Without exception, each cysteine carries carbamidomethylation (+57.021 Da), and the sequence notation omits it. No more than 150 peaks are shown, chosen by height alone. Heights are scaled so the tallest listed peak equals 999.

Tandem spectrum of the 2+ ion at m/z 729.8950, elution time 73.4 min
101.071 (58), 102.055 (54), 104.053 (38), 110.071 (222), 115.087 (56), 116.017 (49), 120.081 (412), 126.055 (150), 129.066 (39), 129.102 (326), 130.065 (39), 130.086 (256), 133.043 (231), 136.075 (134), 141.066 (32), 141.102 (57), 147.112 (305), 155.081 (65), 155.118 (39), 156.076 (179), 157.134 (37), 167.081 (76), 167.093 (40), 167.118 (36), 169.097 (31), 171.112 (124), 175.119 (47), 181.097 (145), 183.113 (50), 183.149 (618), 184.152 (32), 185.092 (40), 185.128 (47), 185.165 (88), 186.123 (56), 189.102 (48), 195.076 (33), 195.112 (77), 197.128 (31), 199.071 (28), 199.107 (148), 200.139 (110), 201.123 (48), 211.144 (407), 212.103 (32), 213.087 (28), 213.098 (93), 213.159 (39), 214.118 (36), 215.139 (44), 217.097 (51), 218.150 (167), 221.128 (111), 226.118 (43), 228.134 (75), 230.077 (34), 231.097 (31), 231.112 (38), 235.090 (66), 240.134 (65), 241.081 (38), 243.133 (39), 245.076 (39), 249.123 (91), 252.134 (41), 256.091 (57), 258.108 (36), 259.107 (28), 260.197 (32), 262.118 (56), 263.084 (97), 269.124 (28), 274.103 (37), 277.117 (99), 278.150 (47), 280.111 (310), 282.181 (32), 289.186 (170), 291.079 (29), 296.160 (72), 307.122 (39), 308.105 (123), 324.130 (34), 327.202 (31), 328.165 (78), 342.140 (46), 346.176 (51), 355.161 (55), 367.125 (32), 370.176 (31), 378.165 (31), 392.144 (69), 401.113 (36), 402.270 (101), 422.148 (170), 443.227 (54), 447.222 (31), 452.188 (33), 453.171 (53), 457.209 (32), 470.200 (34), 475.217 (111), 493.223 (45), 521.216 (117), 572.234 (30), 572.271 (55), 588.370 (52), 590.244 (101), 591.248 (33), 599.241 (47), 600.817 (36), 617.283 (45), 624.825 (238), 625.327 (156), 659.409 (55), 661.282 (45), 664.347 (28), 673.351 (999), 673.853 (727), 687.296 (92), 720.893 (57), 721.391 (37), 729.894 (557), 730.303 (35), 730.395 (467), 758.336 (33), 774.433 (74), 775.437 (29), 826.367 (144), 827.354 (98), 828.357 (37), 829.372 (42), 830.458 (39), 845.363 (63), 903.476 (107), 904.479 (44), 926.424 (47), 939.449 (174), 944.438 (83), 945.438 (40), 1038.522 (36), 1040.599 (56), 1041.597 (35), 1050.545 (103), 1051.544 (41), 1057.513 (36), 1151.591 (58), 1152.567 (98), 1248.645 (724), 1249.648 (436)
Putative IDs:
1) LPPTFEDASVIAAK, 0.99
Theoretical neutral mass: 1457.7766 Da; Mass error: -0.8 ppm; Share of listed intensity explained: 65%; Organism: Brugia malayi; Observed mass: 1457.775 Da; Order taken from the database: S9-V10
Fragment ions: [(102.055, "E immonium"), (120.081, "F immonium"), (129.102, "y1-H2O"), (130.086, "y1-NH3"), (147.112, "y1"), (157.134, "internal-IA-CO"), (167.118, "internal-PP-CO"), (171.112, "internal-PT-CO"), (181.097, "internal-PT-H2O"), (183.149, "a2"), (184.152, "a2 isotope"), (185.128, "internal-IA"), (185.165, "internal-VI-CO"), (195.112, "internal-PP"), (199.107, "internal-PT"), (200.139, "y2-H2O"), (201.123, "y2-NH3"), (211.144, "b2"), (213.159, "internal-VI"), (218.150, "y2"), (221.128, "internal-TF-CO"), (231.112, "internal-TF-H2O"), (245.076, "internal-ED"), (249.123, "internal-TF"), (256.091, "internal-DAS-H2O"), (259.107, "internal-FE-H2O"), (274.103, "internal-DAS"), (277.117, "internal-FE"), (278.150, "internal-PPT-H2O"), (289.186, "y3"), (296.160, "internal-PPT"), (328.165, "internal-PTF-H2O"), (346.176, "internal-PTF"), (378.165, "internal-TFE"), (392.144, "internal-FED"), (402.270, "y4"), (443.227, "internal-PPTF"), (475.217, "internal-PTFE"), (572.271, "internal-PPTFE"), (588.370, "y6"), (590.244, "internal-PTFED"), (591.248, "internal-PTFED isotope"), (624.825, "y12++"), (625.327, "y12++ isotope"), (659.409, "y7"), (661.282, "internal-PTFEDA"), (664.347, "y13-H2O++"), (673.351, "y13++"), (673.853, "y13++ isotope"), (687.296, "internal-PPTFED"), (720.893, "precursor-H2O++"), (721.391, "precursor-H2O++ isotope"), (729.894, "precursor++"), (730.395, "precursor++ isotope"), (774.433, "y8"), (775.437, "y8 isotope"), (903.476, "y9"), (904.479, "y9 isotope"), (1050.545, "y10"), (1051.544, "y10 isotope"), (1057.513, "b10"), (1151.591, "y11"), (1248.645, "y12"), (1249.648, "y12 isotope")]

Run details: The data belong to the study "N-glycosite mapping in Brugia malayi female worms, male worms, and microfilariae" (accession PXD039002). organism=Brugia malayi. Sample details: material: microfilariae; time: microfilariae; treatment: PNGase F deglycosylation in 18O water; extract: total tryptic peptides (no enrichment). Enzymatic digestion was performed using trypsin. Fragmentation: HCD; instrument: Q Exactive.